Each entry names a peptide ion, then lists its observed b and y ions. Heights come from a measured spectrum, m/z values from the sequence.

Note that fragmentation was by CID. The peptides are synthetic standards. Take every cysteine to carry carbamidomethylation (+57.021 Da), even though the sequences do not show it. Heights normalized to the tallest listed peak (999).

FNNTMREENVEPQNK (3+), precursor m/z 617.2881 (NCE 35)
794.873 / 999 "y(13)++"
486.267 / 839 "y(4)"
608.250 / 509 "b(5)"
737.851 / 330 "y(12)++"
682.799 / 310 "b(11)++"
687.328 / 270 "y(11)++"
851.894 / 240 "y(14)++"
828.421 / 210 "y(7)"
568.743 / 190 "b(9)++"
714.378 / 190 "y(6)"
262.119 / 160 "b(2)"
511.722 / 100 "b(8)++"
414.714 / 60 "y(7)++"
477.209 / 60 "b(4)"
261.156 / 50 "y(2)"
543.757 / 50 "y(9)++"
731.325 / 50 "b(12)++"
957.464 / 50 "y(8)"
376.162 / 40 "b(3)"
764.351 / 40 "b(6)"
1022.436 / 40 "b(8)"
1086.506 / 40 "y(9)"
1136.479 / 40 "b(9)"
243.637 / 30 "y(4)++"
389.214 / 30 "y(3)"
447.200 / 30 "b(7)++"
479.235 / 30 "y(8)++"
893.393 / 30 "b(7)"
1364.590 / 20 "b(11)"
382.679 / 10 "b(6)++"
1235.547 / 10 "b(10)"

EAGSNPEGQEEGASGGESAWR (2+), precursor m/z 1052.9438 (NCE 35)
823.856 / 999 "y(16)++"
849.385 / 789 "y(8)"
977.444 / 629 "y(10)"
1646.704 / 569 "y(16)"
1420.609 / 549 "y(14)"
1235.529 / 500 "y(12)"
762.353 / 400 "y(7)"
1106.486 / 300 "y(11)"
952.904 / 250 "y(19)++"
519.267 / 210 "y(4)"
920.422 / 170 "y(9)"
705.331 / 160 "y(6)"
1256.503 / 160 "b(13)"
685.279 / 140 "b(7)"
1363.587 / 140 "y(13)"
1128.444 / 120 "b(11)"
999.401 / 100 "b(10)"
361.198 / 80 "y(2)"
870.359 / 80 "b(9)"
459.183 / 60 "b(5)"
880.877 / 60 "y(17)++"
1343.535 / 60 "b(14)"
1586.620 / 60 "b(17)"
1930.769 / 50 "b(20)"
432.235 / 40 "y(3)"
648.310 / 40 "y(5)"
924.393 / 40 "y(18)++"
988.422 / 40 "y(20)++"
1400.556 / 40 "b(15)"
1744.689 / 40 "b(19)"
1673.652 / 30 "b(18)"
556.236 / 20 "b(6)"
742.300 / 20 "b(8)"
775.329 / 20 "y(15)++"
1185.465 / 20 "b(12)"
1549.651 / 20 "y(15)"
1760.747 / 10 "y(17)"

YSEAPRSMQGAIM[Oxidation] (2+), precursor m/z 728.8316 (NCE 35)
1006.481 / 999 "y(9)"
1291.610 / 909 "b(12)"
1178.526 / 789 "b(11)"
1050.467 / 529 "b(9)"
646.309 / 500 "b(12)++"
589.767 / 440 "b(11)++"
279.137 / 290 "y(2)"
647.300 / 260 "y(12)++"
922.409 / 230 "b(8)"
1077.518 / 230 "y(10)"
451.182 / 210 "b(4)"
407.196 / 200 "y(4)"
535.254 / 150 "y(5)"
704.336 / 140 "b(6)"
603.784 / 130 "y(11)++"
380.145 / 100 "b(3)"
1107.489 / 100 "b(10)"
753.327 / 90 "y(7)"
251.103 / 70 "b(2)"
539.263 / 70 "y(10)++"
503.744 / 60 "y(9)++"
909.428 / 60 "y(8)"
791.368 / 50 "b(7)"
350.174 / 40 "y(3)"
666.295 / 40 "y(6)"
1206.561 / 40 "y(11)"
1293.593 / 40 "y(12)"
554.248 / 30 "b(10)++"

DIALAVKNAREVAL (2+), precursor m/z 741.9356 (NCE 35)
900.526 / 999 "y(8)"
772.431 / 839 "y(7)"
999.595 / 689 "y(9)"
1070.632 / 659 "y(10)"
627.880 / 599 "y(12)++"
676.388 / 589 "b(13)++"
684.422 / 549 "y(13)++"
484.277 / 470 "b(5)"
640.870 / 450 "b(12)++"
300.155 / 420 "b(3)"
583.345 / 290 "b(6)"
526.814 / 280 "b(10)++"
592.362 / 260 "y(11)++"
413.239 / 220 "b(4)"
658.388 / 210 "y(6)"
591.336 / 180 "b(11)++"
1052.621 / 160 "b(10)"
229.118 / 150 "b(2)"
535.819 / 140 "y(10)++"
587.351 / 130 "y(5)"
1183.716 / 110 "y(11)"
711.440 / 90 "b(7)"
1254.753 / 90 "y(12)"
825.483 / 80 "b(8)"
450.767 / 50 "y(8)++"
500.301 / 50 "y(9)++"
896.520 / 50 "b(9)"
1181.664 / 30 "b(11)"
1280.732 / 30 "b(12)"
356.224 / 20 "b(7)++"

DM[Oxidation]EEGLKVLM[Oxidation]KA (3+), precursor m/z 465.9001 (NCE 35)
438.273 / 999 "y(8)++"
567.315 / 700 "y(10)++"
502.794 / 276 "y(9)++"
263.070 / 103 "b(2)"
478.269 / 92 "y(4)"
577.338 / 92 "y(5)"
353.220 / 57 "y(6)++"
365.185 / 57 "y(3)"
653.823 / 46 "b(11)++"
392.112 / 34 "b(3)"
409.762 / 34 "y(7)++"
521.155 / 34 "b(4)"
578.176 / 34 "b(5)"
640.833 / 34 "y(11)++"
691.260 / 34 "b(6)"
183.096 / 23 "y(3)++"
218.150 / 23 "y(2)"
239.638 / 11 "y(4)++"
589.775 / 11 "b(10)++"
705.433 / 11 "y(6)"
819.355 / 11 "b(7)"

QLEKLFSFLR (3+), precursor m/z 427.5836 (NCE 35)
522.303 / 999 "y(4)"
520.300 / 500 "y(8)++"
261.655 / 250 "y(4)++"
288.203 / 250 "y(2)"
371.193 / 250 "b(3)"
435.271 / 250 "y(3)"
455.779 / 250 "y(7)++"
335.190 / 125 "y(5)++"

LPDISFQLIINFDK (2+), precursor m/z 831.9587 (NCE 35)
1224.662 / 999 "y(10)"
775.417 / 989 "y(13)++"
636.335 / 659 "y(5)"
523.251 / 609 "y(4)"
1137.630 / 559 "y(9)"
862.503 / 470 "y(7)"
990.562 / 390 "y(8)"
749.419 / 370 "y(6)"
1027.582 / 370 "b(9)"
326.171 / 320 "b(3)"
801.414 / 300 "b(7)"
914.498 / 290 "b(8)"
1140.666 / 270 "b(10)"
1337.746 / 180 "y(11)"
1452.773 / 170 "y(12)"
439.255 / 150 "b(4)"
409.208 / 140 "y(3)"
1516.805 / 140 "b(13)"
673.356 / 90 "b(6)"
1254.709 / 90 "b(11)"
526.287 / 80 "b(5)"
262.140 / 70 "y(2)"
669.377 / 50 "y(11)++"
1401.778 / 50 "b(12)"
569.319 / 20 "y(9)++"
726.890 / 20 "y(12)++"
1549.826 / 10 "y(13)"

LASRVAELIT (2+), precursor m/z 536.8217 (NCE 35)
477.293 / 999 "b(9)++"
420.751 / 320 "b(8)++"
840.494 / 320 "b(8)"
527.330 / 150 "b(5)"
727.410 / 70 "b(7)"
953.578 / 70 "b(9)"
233.150 / 30 "y(2)"
598.367 / 30 "b(6)"
346.234 / 20 "y(3)"
428.262 / 20 "b(4)"
475.276 / 20 "y(4)"
480.280 / 10 "y(9)++"

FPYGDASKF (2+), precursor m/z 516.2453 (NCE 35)
442.711 / 999 "y(8)++"
787.362 / 410 "y(7)"
624.299 / 200 "y(6)"
866.404 / 170 "b(8)"
394.185 / 130 "y(7)++"
245.128 / 110 "b(2)"
452.250 / 110 "y(4)"
580.240 / 100 "b(5)"
738.309 / 100 "b(7)"
884.415 / 100 "y(8)"
433.706 / 90 "b(8)++"
408.192 / 70 "b(3)"
166.086 / 60 "y(1)"
567.277 / 40 "y(5)"
651.277 / 40 "b(6)"
294.181 / 30 "y(2)"
381.213 / 20 "y(3)"
465.213 / 20 "b(4)"

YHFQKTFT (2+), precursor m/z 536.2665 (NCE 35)
301.130 / 999 "b(2)"
771.404 / 919 "y(6)"
476.737 / 719 "b(7)++"
454.735 / 500 "y(7)++"
448.198 / 230 "b(3)"
624.335 / 160 "y(5)"
704.352 / 140 "b(5)"
496.277 / 110 "y(4)"
576.257 / 110 "b(4)"
805.399 / 80 "b(6)"
248.642 / 70 "y(4)++"
267.134 / 70 "y(2)"
952.468 / 50 "b(7)"
403.203 / 30 "b(6)++"
368.182 / 20 "y(3)"
386.205 / 20 "y(6)++"
352.679 / 10 "b(5)++"
908.462 / 10 "y(7)"

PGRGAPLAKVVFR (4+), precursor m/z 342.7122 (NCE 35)
424.759 / 999 "b(9)++"
316.531 / 799 "b(10)+++"
421.256 / 739 "y(3)"
310.536 / 719 "y(8)+++"
322.187 / 569 "y(2)"
311.183 / 360 "b(3)"
324.713 / 340 "y(5)++"
260.666 / 330 "y(4)++"
520.324 / 320 "y(4)"
360.711 / 310 "b(8)++"
465.300 / 240 "y(8)++"
720.415 / 240 "b(8)"
334.215 / 160 "y(9)+++"
439.241 / 140 "b(5)"
649.378 / 130 "b(7)"
220.124 / 110 "b(5)++"
416.774 / 110 "y(7)++"
474.293 / 90 "b(10)++"
268.651 / 80 "b(6)++"
211.132 / 70 "y(3)++"
175.119 / 50 "y(1)"
184.606 / 20 "b(4)++"
283.508 / 20 "b(9)+++"
405.256 / 20 "y(11)+++"
648.419 / 20 "y(5)"
156.095 / 10 "b(3)++"
278.185 / 10 "y(7)+++"
523.827 / 10 "b(11)++"

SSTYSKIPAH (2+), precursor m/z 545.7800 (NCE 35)
458.748 / 999 "y(8)++"
652.378 / 779 "y(6)"
767.393 / 779 "b(7)"
324.167 / 699 "y(3)"
935.483 / 699 "b(9)"
815.441 / 460 "y(7)"
437.251 / 310 "y(4)"
408.224 / 300 "y(7)++"
565.346 / 220 "y(5)"
502.264 / 160 "y(9)++"
654.309 / 160 "b(6)"
156.077 / 120 "y(1)"
916.489 / 120 "y(8)"
227.114 / 70 "y(2)"
526.214 / 60 "b(5)"
175.071 / 50 "b(2)"
864.446 / 50 "b(8)"
276.119 / 40 "b(3)"
326.692 / 40 "y(6)++"
439.182 / 40 "b(4)"
384.200 / 30 "b(7)++"
432.727 / 30 "b(8)++"
468.245 / 30 "b(9)++"
283.176 / 10 "y(5)++"

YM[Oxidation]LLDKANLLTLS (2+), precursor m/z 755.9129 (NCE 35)
646.850 / 999 "b(11)++"
703.392 / 519 "b(12)++"
1191.644 / 480 "b(10)"
1078.560 / 320 "b(9)"
537.274 / 280 "b(4)"
596.326 / 180 "b(10)++"
539.784 / 160 "b(9)++"
652.301 / 160 "b(5)"
1292.692 / 140 "b(11)"
433.266 / 120 "y(4)"
780.396 / 120 "b(6)"
965.476 / 120 "b(8)"
424.190 / 100 "b(3)"
674.381 / 100 "y(12)++"
851.433 / 100 "b(7)"
974.552 / 100 "y(9)"
320.182 / 80 "y(3)"
660.393 / 80 "y(6)"
1200.720 / 80 "y(11)"
731.430 / 60 "y(7)"
1087.636 / 60 "y(10)"
311.106 / 40 "b(2)"
546.350 / 40 "y(5)"
859.525 / 40 "y(8)"

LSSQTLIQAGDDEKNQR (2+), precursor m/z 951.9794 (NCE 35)
1032.470 / 999 "y(9)"
1160.529 / 939 "y(10)"
1273.613 / 819 "y(11)"
674.358 / 709 "y(5)"
942.525 / 659 "b(9)"
961.433 / 659 "y(8)"
789.385 / 609 "y(6)"
851.921 / 360 "y(15)++"
1386.697 / 240 "y(12)"
545.315 / 220 "y(4)"
630.346 / 190 "b(6)"
743.430 / 150 "b(7)"
744.376 / 150 "y(13)++"
904.412 / 130 "y(7)"
1229.601 / 130 "b(12)"
1114.574 / 120 "b(11)"
1487.745 / 120 "y(13)"
871.488 / 110 "b(8)"
417.220 / 100 "y(3)"
808.405 / 90 "y(14)++"
895.437 / 80 "y(16)++"
1728.840 / 70 "b(16)"
303.178 / 60 "y(2)"
517.262 / 60 "b(5)"
1486.738 / 60 "b(14)"
481.220 / 50 "y(8)++"
693.852 / 50 "y(12)++"
1358.643 / 50 "b(13)"
637.310 / 30 "y(11)++"
1600.781 / 30 "b(15)"
800.894 / 20 "b(15)++"
999.547 / 20 "b(10)"
416.214 / 10 "b(4)"